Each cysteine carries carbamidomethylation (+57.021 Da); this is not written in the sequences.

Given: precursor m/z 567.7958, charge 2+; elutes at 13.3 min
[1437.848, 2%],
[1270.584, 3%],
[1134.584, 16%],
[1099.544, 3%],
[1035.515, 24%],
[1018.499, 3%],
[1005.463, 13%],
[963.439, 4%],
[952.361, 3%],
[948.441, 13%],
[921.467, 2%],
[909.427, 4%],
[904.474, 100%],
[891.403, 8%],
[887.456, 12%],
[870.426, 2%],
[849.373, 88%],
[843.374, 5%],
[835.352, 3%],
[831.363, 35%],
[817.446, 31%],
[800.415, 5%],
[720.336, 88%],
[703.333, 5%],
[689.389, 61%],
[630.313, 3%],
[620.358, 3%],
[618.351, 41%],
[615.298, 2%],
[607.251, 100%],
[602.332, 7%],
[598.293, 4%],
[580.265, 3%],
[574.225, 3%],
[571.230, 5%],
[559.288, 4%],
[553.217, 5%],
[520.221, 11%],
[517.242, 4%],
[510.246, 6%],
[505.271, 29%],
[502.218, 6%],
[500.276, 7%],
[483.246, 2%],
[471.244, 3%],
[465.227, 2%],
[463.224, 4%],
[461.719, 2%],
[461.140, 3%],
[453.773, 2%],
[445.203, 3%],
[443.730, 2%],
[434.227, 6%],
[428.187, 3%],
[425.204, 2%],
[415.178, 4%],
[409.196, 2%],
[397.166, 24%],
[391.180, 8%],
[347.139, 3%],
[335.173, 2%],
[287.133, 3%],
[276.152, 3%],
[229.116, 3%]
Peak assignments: 434.227 y4, 505.271 y5, 618.351 y6, 689.389 y7, 817.446 y8, 904.474 y9, 1035.515 y10, 517.242 b5, 800.415 y8-NH3, 887.456 y9-NH3, 1018.499 y10-NH3, 428.187 b4-H2O, 559.288 precursor-NH3++, 1134.584 precursor, 287.133 internal-SQA
Sequences that fit:
#1 VMSQALATTGR	99%
Molecular formula: C46H83N15O16S
Calculated monoisotopic mass: 1133.5863 Da
Explained intensity: 40%
Bond coverage: 7 of 10
Order not shown by the fragments: T8-R11

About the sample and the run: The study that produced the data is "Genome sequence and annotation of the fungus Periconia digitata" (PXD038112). Sample from Periconia digitata. Experimental condition: strain: Y3 (CNCM I-4278); material: mycelium. Digestion was done with trypsin. Mass spectrometer used: timsTOF Pro.